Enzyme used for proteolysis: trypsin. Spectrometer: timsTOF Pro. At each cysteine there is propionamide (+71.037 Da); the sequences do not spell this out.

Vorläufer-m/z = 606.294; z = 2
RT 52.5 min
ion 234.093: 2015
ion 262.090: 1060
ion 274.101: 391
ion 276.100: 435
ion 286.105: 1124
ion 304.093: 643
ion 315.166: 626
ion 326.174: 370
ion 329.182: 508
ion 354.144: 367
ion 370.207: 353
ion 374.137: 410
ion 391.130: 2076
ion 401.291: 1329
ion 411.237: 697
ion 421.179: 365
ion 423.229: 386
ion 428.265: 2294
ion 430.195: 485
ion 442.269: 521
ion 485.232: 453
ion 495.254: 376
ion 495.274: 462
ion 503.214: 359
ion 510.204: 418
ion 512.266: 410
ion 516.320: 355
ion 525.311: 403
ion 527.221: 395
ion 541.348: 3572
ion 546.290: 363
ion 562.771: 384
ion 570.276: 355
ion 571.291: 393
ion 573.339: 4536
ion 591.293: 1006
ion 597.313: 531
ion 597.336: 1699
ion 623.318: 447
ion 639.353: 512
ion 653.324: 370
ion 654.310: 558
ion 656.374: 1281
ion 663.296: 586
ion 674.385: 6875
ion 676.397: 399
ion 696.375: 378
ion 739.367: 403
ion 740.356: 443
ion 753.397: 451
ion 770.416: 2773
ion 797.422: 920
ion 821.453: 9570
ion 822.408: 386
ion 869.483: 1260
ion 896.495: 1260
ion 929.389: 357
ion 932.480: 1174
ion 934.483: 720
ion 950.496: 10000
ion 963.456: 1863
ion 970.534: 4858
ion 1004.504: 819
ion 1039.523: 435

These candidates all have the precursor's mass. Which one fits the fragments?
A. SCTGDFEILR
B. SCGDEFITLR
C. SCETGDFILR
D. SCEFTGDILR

D

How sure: almost certain, 99%
Fragment assignments:
| m/z | ion |
|---|---|
| 950.50 | y(8) |
| 821.45 | y(7) |
| 674.39 | y(6) |
| 573.34 | y(5) |
| 391.13 | b(3) |
| 234.09 | a(2) |
| 401.29 | y(3) |
| 656.37 | y(6)-H2O |
| 932.48 | y(8)-H2O |
| 262.09 | b(2) |
| 411.24 | y(7)^2+ |
| 329.18 | y(6)-NH3^2+ |
| 562.77 | y(9)^2+ |
| 516.32 | y(4) |